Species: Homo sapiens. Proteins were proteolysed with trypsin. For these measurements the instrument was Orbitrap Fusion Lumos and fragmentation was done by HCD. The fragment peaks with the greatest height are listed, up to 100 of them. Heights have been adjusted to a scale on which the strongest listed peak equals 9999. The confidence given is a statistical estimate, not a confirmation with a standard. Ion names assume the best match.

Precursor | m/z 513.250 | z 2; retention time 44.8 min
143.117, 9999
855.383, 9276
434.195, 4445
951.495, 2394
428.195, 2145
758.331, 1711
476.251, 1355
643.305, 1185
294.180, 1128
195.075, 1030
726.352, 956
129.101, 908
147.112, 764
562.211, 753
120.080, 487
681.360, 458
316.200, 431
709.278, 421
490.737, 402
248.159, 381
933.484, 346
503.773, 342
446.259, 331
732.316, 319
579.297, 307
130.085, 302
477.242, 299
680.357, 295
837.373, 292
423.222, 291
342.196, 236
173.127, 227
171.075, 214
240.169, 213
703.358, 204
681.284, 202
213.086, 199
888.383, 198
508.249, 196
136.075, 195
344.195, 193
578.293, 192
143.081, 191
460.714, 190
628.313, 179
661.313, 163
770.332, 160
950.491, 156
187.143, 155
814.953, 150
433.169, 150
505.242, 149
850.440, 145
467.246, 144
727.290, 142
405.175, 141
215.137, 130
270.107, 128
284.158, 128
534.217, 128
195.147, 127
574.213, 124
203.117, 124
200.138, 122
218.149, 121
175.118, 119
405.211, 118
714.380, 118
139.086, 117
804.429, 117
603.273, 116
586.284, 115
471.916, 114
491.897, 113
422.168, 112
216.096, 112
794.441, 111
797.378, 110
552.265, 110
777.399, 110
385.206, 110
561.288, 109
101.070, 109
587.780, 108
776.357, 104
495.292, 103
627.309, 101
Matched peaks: 147.11 y1 +K, 294.18 y2 +F, 423.22 y3 +E, 586.28 y4 +Y, 643.31 y5 +G, 758.33 y6 +D, 855.38 y7 +P, 428.20 y7^2, 603.27 b5, 732.32 b6 +E, 129.10 y1-18, 130.09 y1-17, 405.21 y3-18, 837.37 y7-18, 143.12 a1, 240.17 a2, 213.09 internal-PD, 270.11 internal-PDG, 433.17 internal-PDGY, 562.21 internal-PDGYE, 709.28 internal-PDGYEF, 120.08 imm(F), 136.08 imm(Y)
Possible sequences:
1. (cam)-LPDGYEFK | 0.90
PTMs: carbamidomethylation on the N-terminus; Chemical formula: C48H68N10O15; Calculated monoisotopic mass: 1024.4866 Da; Matched intensity: 60%; Backbone bonds with an ion: 7 of 7; Source protein: Galectin-1 (LGALS1, P09382); Location: 101-108; Organism: Homo sapiens; Observed mass: 1024.485 Da; Residues whose order the peaks leave open: none